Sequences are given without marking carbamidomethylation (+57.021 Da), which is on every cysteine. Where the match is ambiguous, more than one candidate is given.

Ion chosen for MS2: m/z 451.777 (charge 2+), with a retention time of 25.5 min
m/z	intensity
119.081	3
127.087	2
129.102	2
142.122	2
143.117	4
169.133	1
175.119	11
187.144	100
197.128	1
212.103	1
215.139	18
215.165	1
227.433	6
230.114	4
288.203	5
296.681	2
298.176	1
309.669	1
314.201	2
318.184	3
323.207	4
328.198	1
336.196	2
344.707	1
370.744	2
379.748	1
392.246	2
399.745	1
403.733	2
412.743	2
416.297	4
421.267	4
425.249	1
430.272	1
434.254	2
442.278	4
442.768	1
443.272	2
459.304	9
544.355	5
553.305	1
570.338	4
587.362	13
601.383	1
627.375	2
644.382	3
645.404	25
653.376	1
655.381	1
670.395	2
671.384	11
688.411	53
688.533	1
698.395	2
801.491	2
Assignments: 175.12: y1, 288.20: y2, 459.30: y3, 587.36: y4, 688.41: y5, 344.71: y5^2, 801.49: y6, 215.14: b2, 442.28: y3-NH3, 570.34: y4-NH3, 670.40: y5-H2O, 671.38: y5-NH3, 336.20: y5-NH3^2, 392.25: y6-H2O^2, 197.13: b2-H2O, 298.18: b3-H2O, 187.14: a2, 442.77: parent-H2O^2, 212.10: internal-TQ-H2O, 230.11: internal-TQ
Call: TLTQK(carb)LR
Certainty: 0.90
Modified residues: carbamylation on K5
Calculated mass: 901.5345 Da
Cleavages seen: 6 of 6
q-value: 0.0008
Order not fixed by the main ion series: none

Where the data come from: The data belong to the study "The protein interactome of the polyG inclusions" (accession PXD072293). Sample from Homo sapiens. The digestion used trypsin. Setup: timsTOF Pro, HCD.